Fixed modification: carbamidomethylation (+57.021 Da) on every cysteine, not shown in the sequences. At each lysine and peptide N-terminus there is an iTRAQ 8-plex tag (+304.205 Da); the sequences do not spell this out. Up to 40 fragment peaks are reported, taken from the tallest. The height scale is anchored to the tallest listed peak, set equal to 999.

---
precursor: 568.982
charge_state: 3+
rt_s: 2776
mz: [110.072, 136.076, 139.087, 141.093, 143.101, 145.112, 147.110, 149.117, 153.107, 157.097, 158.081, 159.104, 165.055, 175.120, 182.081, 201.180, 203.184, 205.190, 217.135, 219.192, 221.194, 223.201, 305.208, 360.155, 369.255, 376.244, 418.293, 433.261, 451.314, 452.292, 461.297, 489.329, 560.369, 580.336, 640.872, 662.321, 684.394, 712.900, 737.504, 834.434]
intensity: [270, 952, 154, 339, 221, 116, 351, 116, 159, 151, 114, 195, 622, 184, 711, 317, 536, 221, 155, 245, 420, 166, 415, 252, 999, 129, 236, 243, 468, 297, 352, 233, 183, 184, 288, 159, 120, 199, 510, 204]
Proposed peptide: KPSPFDSGVY
Probability: 0.99
Modified residues: only the fixed ones
Chemical formula: C65[13C]14H121N17[15N]2O22
Calculated mass: 1703.9344 Da
Share of listed intensity explained: 42%
Bond coverage: 6 of 9
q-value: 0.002
Observed mass: 1703.924 Da
Cleavage: one end was not made by the enzyme
Stretches of unproven order: P2-S3, P4-D6
Identified fragments: 136.076 (imm(Y)); 182.081 (y(1)+); 305.208 (intact tag); 360.155 (PFD internal); 369.255 (b(1)++); 452.292 (b(3)-H2O++); 461.297 (b(3)++); 640.872 (b(6)++); 684.394 (b(7)++); 712.900 (b(8)++); 737.504 (b(1)+)

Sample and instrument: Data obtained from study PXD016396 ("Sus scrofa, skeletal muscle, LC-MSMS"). The sample originates from Sus scrofa domesticus. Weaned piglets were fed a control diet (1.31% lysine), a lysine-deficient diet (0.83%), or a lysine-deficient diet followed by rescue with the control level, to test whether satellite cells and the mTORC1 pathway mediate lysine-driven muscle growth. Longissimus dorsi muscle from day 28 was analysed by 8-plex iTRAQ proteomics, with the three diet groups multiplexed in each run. Experimental condition: run type: fraction series; strain: Duroc x Landrace x Large White crossbred; material: longissimus dorsi skeletal muscle; multiplexed diets: control (1.31% lysine), lysine deficiency (0.83% lysine), lysine rescue, pooled reference; fraction: 14. Protein cleavage by trypsin. Precursors were fragmented using HCD; instrument: Orbitrap Fusion.